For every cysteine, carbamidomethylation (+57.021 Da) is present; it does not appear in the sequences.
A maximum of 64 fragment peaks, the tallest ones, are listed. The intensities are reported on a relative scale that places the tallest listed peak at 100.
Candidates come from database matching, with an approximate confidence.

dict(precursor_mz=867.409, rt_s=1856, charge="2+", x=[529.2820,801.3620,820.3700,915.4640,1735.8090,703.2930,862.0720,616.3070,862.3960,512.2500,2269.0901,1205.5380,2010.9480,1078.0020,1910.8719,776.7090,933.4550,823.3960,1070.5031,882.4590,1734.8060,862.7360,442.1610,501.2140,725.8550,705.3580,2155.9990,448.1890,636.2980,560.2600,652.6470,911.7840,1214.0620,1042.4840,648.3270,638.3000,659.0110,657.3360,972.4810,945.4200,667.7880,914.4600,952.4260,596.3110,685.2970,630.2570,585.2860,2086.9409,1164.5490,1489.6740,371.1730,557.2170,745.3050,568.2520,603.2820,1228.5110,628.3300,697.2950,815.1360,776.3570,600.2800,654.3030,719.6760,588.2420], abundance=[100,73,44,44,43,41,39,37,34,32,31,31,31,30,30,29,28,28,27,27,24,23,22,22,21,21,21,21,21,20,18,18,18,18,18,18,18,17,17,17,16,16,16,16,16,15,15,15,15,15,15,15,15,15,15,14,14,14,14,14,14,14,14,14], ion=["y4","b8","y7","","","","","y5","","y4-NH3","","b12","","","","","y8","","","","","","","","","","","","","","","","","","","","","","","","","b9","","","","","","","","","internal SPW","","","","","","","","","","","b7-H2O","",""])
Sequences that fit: {"IVEGSDAEIGM(ox)SPWQV": 0.70}

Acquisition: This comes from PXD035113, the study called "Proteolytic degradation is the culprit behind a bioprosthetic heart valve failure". The specimen is from Homo sapiens. The protease used was trypsin. Data acquired on maXis.